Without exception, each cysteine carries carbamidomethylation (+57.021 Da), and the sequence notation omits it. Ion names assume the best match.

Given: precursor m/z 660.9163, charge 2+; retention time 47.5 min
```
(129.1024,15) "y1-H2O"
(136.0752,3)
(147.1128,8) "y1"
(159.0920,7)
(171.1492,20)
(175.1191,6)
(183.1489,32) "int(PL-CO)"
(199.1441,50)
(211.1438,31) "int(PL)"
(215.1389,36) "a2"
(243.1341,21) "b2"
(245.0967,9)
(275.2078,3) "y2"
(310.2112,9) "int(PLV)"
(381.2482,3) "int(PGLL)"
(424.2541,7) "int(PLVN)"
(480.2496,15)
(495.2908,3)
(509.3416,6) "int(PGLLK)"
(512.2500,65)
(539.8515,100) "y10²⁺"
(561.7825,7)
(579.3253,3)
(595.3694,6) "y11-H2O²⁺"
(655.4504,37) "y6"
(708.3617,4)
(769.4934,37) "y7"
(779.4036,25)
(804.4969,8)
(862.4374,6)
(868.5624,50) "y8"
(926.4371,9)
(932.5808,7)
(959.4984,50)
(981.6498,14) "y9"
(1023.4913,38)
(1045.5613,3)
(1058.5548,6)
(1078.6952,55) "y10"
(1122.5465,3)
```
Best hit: LEPLVNPGLLKK (confidence 0.99)
Modifications: none | Chemical formula: C62H109N15O16 | Mass error: +0.3 ppm | From protein: GST N-terminal domain-containing protein (SMACR_00542, A0A8S9A122) | Taxon: Sordaria macrospora
Probable second peptide in the scan: VVVPM[Oxidation]AELYQR [z=2] - 175.1191 -> y1, 199.1441 -> b2, 579.3253 -> y4, 779.4036 -> y6, 926.4371 -> y7, 1023.4913 -> y8

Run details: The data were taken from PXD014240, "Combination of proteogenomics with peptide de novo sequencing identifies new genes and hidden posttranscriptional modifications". The sample is from Sordaria macrospora. The digestion used trypsin.